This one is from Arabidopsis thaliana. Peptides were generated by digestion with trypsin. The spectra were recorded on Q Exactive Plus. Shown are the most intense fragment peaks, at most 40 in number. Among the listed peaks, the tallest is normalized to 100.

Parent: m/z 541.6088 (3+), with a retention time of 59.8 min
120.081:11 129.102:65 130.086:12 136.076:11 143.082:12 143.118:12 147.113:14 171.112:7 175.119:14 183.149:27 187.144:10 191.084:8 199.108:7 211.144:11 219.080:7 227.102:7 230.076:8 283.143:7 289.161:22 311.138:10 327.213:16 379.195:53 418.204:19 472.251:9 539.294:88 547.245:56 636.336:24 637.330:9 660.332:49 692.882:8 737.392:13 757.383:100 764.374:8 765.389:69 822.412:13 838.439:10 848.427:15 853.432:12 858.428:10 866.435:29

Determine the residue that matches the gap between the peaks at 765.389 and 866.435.
The residue matching the gap of 101.046 is threonine (T), residue mass 101.048.

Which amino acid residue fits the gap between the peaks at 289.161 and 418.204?
Difference 129.043, in line with glutamate (E) (residue mass 129.043).

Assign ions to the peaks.
y1 +R 175.119 | y2 +N 289.161 | y3 +E 418.204 | y4 +E 547.245 | y5 +L 660.332 | y6 +P 757.383 | y6²⁺ 379.195 | y7 +T 858.428 | b2 +AV 171.112 | b3 +R 327.213 | b5 +PD 539.294 | b7 +PE 765.389 | b8 +T 866.435 | b8-H2O 848.427 | a2 143.118 | a7 737.392 | a8 838.439 | int. PL-CO 183.149 | int. TP 199.108 | int. PL 211.144 | int. PE 227.102

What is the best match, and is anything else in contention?
AVRPDPETPLEENR
Conf.: 99%

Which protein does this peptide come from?
Autophagy-related protein 2 (ATG2, F8S296), residues 1540 to 1553 (other genes whose proteins hold it: 3).

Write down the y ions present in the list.
y1, y2, y3, y4, y5, y6 and y7.